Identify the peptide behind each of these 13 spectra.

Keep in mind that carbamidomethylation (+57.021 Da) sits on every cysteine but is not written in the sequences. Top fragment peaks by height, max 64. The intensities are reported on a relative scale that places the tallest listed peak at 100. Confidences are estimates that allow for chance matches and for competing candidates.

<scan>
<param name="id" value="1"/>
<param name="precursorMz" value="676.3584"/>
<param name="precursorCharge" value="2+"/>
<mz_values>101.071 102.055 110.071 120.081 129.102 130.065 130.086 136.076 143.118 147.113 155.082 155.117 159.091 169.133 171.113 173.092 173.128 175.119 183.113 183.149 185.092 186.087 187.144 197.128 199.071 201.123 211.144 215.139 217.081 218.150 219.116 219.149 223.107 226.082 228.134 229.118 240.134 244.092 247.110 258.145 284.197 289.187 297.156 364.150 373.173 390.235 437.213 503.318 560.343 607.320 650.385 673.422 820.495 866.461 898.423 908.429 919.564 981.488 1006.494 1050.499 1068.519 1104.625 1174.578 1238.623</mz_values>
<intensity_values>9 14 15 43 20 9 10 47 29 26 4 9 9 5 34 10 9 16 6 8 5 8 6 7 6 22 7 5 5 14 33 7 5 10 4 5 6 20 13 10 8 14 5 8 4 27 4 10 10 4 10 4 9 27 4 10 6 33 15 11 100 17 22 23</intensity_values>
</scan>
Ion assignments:
147.113 y1
218.150 y2
289.187 y3
390.235 y4
503.318 y5
650.385 y6
866.461 y8
981.488 y9
1068.519 y10
1238.623 y12
171.113 b2
284.197 b3
129.102 y1-H2O
130.086 y1-NH3
201.123 y2-NH3
143.118 a2
155.082 int(TA-H2O)
173.092 int(TA)
187.144 int(LT-CO)
197.128 int(LT-H2O)
199.071 int(SE-H2O)
215.139 int(LT)
217.081 int(SE)
240.134 int(GIS-H2O)
258.145 int(GIS)
364.150 int(SEF)
373.173 int(GISD)
102.055 immonium E
120.081 immonium F
Candidate: LGISDSEFLTAAK
Match confidence: confident
Backbone bonds with an ion: 11 of 12; Taxon: Danio rerio

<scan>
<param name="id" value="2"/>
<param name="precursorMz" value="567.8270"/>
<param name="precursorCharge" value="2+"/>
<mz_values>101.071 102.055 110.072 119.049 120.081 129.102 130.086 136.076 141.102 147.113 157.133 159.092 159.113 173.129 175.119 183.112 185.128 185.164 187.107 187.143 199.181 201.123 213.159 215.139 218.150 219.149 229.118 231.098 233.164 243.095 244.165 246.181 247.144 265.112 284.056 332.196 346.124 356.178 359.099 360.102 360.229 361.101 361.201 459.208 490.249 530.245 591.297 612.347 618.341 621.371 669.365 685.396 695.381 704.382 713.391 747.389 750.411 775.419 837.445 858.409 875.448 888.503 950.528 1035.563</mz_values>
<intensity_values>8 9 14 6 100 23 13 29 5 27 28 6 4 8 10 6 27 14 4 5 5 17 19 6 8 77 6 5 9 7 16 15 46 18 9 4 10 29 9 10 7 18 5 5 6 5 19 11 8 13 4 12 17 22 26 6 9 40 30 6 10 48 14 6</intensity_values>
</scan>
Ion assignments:
147.113 y1
246.181 y2
490.249 y4
591.297 y5
704.382 y6
775.419 y7
888.503 y8
1035.563 y9
247.144 b2
360.229 b3
129.102 y1-H2O
130.086 y1-NH3
219.149 a2
157.133 int(LA-CO)
185.128 int(LA)
187.143 int(LT-CO)
215.139 int(LT)
231.098 int(TE)
332.196 int(FLA)
346.124 int(TED)
459.208 int(LTED)
102.055 immonium E
120.081 immonium F
Candidate: VFLALTEDVK
Match confidence: probable
Backbone bonds with an ion: 8 of 9; Taxon: Danio rerio

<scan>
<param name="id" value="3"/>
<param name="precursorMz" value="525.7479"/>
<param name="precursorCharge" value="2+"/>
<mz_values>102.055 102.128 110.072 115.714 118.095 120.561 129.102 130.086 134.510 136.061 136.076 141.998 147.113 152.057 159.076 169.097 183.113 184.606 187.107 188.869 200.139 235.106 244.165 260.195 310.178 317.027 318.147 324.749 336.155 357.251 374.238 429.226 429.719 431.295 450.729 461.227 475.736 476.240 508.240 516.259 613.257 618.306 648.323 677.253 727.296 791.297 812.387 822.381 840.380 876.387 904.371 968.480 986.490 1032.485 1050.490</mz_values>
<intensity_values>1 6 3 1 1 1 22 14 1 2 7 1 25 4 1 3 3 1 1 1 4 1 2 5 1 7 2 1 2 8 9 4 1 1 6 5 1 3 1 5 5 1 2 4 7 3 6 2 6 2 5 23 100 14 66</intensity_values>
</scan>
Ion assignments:
147.113 y1
260.195 y2
374.238 y4
618.306 y6
461.227 y8(2+)
677.253 b5
791.297 b7
904.371 b8
129.102 y1-H2O
130.086 y1-NH3
429.226 y8-CH4SO(2+)
613.257 b5-CH4SO
727.296 b7-CH4SO
840.380 b8-CH4SO
102.055 a1
876.387 a8
1050.490 p
Candidate: EM[Oxidation]REDGGLK
Match confidence: confident
Backbone bonds with an ion: 5 of 8; Taxon: Danio rerio

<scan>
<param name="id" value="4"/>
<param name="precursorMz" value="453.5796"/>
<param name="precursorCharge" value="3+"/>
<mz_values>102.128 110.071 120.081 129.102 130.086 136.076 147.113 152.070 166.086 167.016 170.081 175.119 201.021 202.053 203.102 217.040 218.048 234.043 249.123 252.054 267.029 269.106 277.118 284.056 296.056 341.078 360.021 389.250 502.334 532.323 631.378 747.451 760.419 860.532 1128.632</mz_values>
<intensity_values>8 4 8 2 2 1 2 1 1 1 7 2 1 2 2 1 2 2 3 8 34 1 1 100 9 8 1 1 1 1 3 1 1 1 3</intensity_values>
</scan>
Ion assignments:
147.113 y1
747.451 y6
860.532 y7
1128.632 y9
129.102 y1-H2O
130.086 y1-NH3
203.102 a2
110.071 immonium H
120.081 immonium F
Candidate: TEHMLSFRPIK
Match confidence: probable
Backbone bonds with an ion: 4 of 10

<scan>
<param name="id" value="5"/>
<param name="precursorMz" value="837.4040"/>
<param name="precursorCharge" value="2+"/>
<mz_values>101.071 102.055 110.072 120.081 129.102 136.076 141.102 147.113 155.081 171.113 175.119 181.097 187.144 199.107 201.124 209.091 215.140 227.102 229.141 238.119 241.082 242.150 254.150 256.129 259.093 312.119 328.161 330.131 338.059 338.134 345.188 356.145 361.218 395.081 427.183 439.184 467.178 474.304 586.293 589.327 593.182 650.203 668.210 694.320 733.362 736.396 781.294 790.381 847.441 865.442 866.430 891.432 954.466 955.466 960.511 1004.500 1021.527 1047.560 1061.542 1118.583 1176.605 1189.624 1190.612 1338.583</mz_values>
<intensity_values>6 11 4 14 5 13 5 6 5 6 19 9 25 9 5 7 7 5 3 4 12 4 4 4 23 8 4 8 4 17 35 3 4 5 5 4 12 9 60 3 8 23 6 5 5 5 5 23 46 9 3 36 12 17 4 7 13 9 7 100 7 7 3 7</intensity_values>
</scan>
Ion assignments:
175.119 y1
361.218 y3
474.304 y4
589.327 y5
736.396 y6
865.442 y7
1021.527 y9
1118.583 y10
1189.624 y11
227.102 b2
356.145 b3
847.441 y7-H2O
1004.500 y9-NH3
209.091 b2-H2O
338.134 b3-H2O
467.178 b4-H2O
102.055 a1
199.107 a2
254.150 int(PGV)
312.119 int(EEA-H2O)
330.131 int(EEA)
427.183 int(PEEA)
120.081 immonium F
Candidate: EPEEAPGVEFDISVR
Match confidence: confident
Backbone bonds with an ion: 11 of 14; Taxon: Danio rerio

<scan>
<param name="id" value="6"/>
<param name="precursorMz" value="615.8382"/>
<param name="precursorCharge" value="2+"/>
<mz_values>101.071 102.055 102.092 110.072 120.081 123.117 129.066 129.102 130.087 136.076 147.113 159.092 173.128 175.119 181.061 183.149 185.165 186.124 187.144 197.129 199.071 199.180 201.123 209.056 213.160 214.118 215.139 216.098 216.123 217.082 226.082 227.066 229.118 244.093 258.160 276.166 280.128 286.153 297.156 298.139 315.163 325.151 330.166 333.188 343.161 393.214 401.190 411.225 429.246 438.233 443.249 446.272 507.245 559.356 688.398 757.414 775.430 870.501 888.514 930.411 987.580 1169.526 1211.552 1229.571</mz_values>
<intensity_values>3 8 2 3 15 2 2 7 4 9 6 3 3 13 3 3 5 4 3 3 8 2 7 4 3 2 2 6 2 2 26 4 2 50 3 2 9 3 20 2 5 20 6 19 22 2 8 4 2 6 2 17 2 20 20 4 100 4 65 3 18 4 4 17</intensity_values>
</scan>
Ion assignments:
175.119 y1
276.166 y2
333.188 y3
446.272 y4
559.356 y5
688.398 y6
775.430 y7
888.514 y8
987.580 y9
244.093 b2
343.161 b3
429.246 y4-NH3
757.414 y7-H2O
870.501 y8-H2O
226.082 b2-H2O
227.066 b2-NH3
325.151 b3-H2O
438.233 b4-H2O
102.055 a1
216.098 a2
315.163 a3
173.128 int(LS-CO)
185.165 int(VL-CO)
186.124 int(NV-CO)
199.071 int(SE-H2O)
201.123 int(LS)
213.160 int(VL)
214.118 int(NV)
217.082 int(SE)
330.166 int(LSE)
443.249 int(LSEI)
Candidate: ENVLSEILGTR
Match confidence: confident
Backbone bonds with an ion: 9 of 10

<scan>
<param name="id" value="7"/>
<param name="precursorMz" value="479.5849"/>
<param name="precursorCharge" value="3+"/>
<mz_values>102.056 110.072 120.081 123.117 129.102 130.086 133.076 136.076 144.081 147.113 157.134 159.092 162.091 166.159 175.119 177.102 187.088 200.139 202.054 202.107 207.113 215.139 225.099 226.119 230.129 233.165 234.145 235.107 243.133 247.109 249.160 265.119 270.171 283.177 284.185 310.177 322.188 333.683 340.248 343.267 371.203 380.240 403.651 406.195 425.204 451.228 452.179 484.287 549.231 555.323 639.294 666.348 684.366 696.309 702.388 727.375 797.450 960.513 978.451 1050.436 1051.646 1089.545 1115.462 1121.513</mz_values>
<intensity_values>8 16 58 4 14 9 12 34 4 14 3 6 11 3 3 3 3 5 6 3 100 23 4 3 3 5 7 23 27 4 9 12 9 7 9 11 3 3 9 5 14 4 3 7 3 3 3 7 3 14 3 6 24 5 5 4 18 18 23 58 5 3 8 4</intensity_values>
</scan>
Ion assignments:
147.113 y1
234.145 y2
371.203 y3
484.287 y4
555.323 y5
684.366 y6
797.450 y7
960.513 y8
235.107 b2
129.102 y1-H2O
130.086 y1-NH3
177.102 y3-H2O(2+)
333.683 y6-H2O(2+)
207.113 a2
215.139 int(LE-CO)
225.099 int(HS)
243.133 int(LE)
322.188 int(ALH)
406.195 int(LEY)
451.228 int(EALH)
102.056 immonium E
110.072 immonium H
120.081 immonium F
136.076 immonium Y
Candidate: SFLEYLEALHSK
Match confidence: confident
Backbone bonds with an ion: 9 of 11; Taxon: Danio rerio

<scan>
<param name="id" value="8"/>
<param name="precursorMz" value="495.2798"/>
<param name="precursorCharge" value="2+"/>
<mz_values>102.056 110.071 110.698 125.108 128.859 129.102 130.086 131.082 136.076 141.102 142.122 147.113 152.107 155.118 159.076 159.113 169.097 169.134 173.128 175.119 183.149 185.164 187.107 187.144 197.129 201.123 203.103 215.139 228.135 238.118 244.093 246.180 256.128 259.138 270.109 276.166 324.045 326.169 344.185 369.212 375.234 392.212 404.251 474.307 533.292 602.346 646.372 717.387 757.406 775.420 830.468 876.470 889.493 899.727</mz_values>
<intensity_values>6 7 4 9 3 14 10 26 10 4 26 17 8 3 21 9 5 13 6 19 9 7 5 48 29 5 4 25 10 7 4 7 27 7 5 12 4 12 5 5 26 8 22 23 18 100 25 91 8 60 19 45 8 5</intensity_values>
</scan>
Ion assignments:
147.113 y1
246.180 y2
404.251 y4
533.292 y5
646.372 y6
775.420 y7
876.470 y8
215.139 b2
344.185 b3
129.102 y1-H2O
130.086 y1-NH3
757.406 y7-H2O
197.129 b2-H2O
326.169 b3-H2O
187.144 a2
102.056 immonium E
Candidate: LTELEGTVK
Match confidence: confident
Backbone bonds with an ion: 7 of 8

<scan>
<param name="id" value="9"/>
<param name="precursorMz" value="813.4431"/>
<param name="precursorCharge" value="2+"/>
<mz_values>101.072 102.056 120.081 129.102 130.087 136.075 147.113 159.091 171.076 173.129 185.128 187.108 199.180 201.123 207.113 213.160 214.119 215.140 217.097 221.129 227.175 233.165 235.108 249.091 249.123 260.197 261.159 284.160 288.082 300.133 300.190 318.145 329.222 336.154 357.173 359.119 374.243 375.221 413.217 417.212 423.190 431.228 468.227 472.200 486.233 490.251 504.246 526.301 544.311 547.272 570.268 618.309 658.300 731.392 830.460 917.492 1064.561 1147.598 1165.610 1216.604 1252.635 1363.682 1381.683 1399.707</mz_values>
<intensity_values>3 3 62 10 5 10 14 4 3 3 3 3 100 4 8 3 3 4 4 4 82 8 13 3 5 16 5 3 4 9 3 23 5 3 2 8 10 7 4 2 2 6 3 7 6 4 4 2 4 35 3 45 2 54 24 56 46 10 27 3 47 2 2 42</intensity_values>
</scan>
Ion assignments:
147.113 y1
260.197 y2
375.221 y3
490.251 y4
547.272 y5
618.309 y6
731.392 y7
830.460 y8
917.492 y9
1064.561 y10
1165.610 y11
1252.635 y12
1399.707 y13
227.175 b2
374.243 b3
129.102 y1-H2O
130.087 y1-NH3
1147.598 y11-H2O
544.311 b5-H2O
199.180 a2
185.128 int(LA)
187.108 int(SV)
207.113 int(FS-CO)
213.160 int(VL)
217.097 int(FS-H2O)
221.129 int(TF-CO)
233.165 int(LF-CO)
235.108 int(FS)
249.123 int(TF)
261.159 int(LF)
288.082 int(GDD)
300.190 int(SVL)
318.145 int(FST-H2O)
336.154 int(FST)
357.173 int(LAGD)
359.119 int(AGDD)
423.190 int(STFS)
120.081 immonium F
Candidate: LLFSTFSVLAGDDLK
Match confidence: confident
Backbone bonds with an ion: 13 of 14; Taxon: Danio rerio

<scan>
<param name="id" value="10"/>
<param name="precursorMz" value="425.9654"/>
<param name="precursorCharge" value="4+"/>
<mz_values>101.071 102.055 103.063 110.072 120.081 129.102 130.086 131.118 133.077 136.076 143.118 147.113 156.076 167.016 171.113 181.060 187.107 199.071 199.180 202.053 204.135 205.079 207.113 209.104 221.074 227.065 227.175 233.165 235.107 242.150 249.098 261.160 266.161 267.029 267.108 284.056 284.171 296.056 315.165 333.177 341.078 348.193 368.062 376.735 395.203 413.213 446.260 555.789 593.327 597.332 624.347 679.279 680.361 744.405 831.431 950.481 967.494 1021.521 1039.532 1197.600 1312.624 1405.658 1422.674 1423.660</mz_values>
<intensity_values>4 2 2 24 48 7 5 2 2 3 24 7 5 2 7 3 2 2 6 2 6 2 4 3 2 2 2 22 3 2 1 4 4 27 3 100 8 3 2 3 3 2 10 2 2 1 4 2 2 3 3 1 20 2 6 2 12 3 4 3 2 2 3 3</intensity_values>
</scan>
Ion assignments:
147.113 y1
284.171 y2
413.213 y3
207.113 y3(2+)
597.332 y5
744.405 y6
831.431 y7
1039.532 y9
555.789 y10(2+)
1197.600 y11
1312.624 y12
261.160 b2
129.102 y1-H2O
130.086 y1-NH3
266.161 y2-H2O
395.203 y3-H2O
950.481 y8-H2O
1021.521 y9-H2O
1422.674 y13-H2O
1423.660 y13-NH3
233.165 a2
348.193 int(SFL)
101.071 immonium Q
102.055 immonium E
110.072 immonium H
120.081 immonium F
Candidate: FIQDSAAHSFLAEHK
Match confidence: confident
Backbone bonds with an ion: 11 of 14; Taxon: Danio rerio

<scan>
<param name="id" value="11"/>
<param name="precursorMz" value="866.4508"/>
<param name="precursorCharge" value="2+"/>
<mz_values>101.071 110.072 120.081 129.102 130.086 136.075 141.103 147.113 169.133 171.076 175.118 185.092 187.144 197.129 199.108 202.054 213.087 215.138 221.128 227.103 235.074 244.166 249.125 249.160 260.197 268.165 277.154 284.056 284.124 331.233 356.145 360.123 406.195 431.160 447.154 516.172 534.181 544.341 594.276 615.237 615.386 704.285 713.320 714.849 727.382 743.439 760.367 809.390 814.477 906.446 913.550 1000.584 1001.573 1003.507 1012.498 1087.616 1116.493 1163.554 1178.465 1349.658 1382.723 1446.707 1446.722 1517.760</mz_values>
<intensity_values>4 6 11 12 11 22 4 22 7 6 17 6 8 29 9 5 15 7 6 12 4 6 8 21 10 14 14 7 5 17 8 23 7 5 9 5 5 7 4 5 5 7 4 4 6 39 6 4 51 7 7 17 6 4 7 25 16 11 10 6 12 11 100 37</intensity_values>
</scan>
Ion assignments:
147.113 y1
260.197 y2
331.233 y3
544.341 y5
615.386 y6
743.439 y8
814.477 y9
913.550 y10
1000.584 y11
1087.616 y12
1349.658 y14
1446.722 y15
1517.760 y16
215.138 b2
129.102 y1-H2O
130.086 y1-NH3
1382.723 y15-CH4SO
197.129 b2-H2O
268.165 b3-H2O
187.144 a2
185.092 int(PD-CO)
213.087 int(PD)
235.074 int(M[Oxidation]S)
284.124 int(APD)
360.123 int(PDM[Oxidation])
431.160 int(APDM[Oxidation])
447.154 int(PDM[Oxidation]S)
Candidate: ITAPDM[Oxidation]SSVAGAANVAIK
Match confidence: confident
Backbone bonds with an ion: 13 of 17; Taxon: Danio rerio

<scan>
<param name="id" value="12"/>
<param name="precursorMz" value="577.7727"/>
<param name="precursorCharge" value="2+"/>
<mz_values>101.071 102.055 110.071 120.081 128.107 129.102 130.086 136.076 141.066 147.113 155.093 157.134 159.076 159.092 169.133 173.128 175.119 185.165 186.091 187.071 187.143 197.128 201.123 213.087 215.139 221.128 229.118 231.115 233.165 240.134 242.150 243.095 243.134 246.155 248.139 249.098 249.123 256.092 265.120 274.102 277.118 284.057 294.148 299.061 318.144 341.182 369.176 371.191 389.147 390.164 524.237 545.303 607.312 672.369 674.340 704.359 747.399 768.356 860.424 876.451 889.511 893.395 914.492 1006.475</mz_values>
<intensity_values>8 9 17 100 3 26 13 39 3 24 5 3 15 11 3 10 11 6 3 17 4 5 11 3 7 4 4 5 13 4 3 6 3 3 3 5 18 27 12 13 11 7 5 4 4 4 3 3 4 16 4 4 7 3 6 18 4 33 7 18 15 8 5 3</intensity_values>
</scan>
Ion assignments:
147.113 y1
294.148 y2
524.237 y4
768.356 y6
187.071 b2
274.102 b3
129.102 y1-H2O
130.086 y1-NH3
277.118 y2-NH3
607.312 y5-CH4SO
704.359 y6-CH4SO
256.092 b3-H2O
369.176 b4-H2O
159.076 a2
102.055 immonium E
120.081 immonium F
Candidate: DASLPFTEM[Oxidation]K
Match confidence: confident
Backbone bonds with an ion: 6 of 9; Taxon: Danio rerio

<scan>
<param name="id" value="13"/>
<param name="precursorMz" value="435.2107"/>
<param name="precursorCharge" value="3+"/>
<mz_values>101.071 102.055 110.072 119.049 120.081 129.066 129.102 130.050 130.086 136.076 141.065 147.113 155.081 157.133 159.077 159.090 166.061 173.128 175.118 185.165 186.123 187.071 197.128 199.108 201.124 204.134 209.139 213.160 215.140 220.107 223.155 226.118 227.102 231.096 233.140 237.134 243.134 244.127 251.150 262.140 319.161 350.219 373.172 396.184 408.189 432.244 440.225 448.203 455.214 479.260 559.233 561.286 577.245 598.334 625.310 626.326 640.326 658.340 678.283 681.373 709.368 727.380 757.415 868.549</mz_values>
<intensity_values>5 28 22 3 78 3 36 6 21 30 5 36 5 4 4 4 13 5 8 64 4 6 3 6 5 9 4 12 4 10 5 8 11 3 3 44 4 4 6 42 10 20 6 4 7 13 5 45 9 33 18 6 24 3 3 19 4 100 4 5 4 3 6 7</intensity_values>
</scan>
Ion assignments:
147.113 y1
262.140 y2
448.203 y4
577.245 y5
237.134 b2
350.219 b3
479.260 b4
626.326 b5
727.380 b6
129.102 y1-H2O
130.086 y1-NH3
244.127 y2-H2O
373.172 y3-H2O
559.233 y5-H2O
709.368 b6-H2O
209.139 a2
598.334 a5
159.077 int(EG-CO)
187.071 int(EG)
215.140 int(IE-CO)
223.155 int(HI-CO)
231.096 int(TE)
243.134 int(IE)
251.150 int(HI)
102.055 immonium E
110.072 immonium H
120.081 immonium F
Candidate: VHIEFTEGEDK
Match confidence: confident
Backbone bonds with an ion: 8 of 10; Taxon: Danio rerio

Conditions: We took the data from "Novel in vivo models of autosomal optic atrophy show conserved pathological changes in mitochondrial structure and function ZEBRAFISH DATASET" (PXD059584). The sample was sourced from Danio rerio. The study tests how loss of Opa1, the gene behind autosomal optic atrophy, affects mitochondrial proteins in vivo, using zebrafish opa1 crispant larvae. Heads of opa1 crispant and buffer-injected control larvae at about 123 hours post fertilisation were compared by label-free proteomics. 25 larval heads lysed in LYSE buffer with beads and sonication; iST kit (PreOmics) digestion; C18 nano-LC (Ultimate 3000 RSLCnano) on Q Exactive, HCD; MaxQuant label-free quantification. The digestion used trypsin. Note that the instrument was Q Exactive. The software merged each recognised isotope cluster into one peak at charge 1.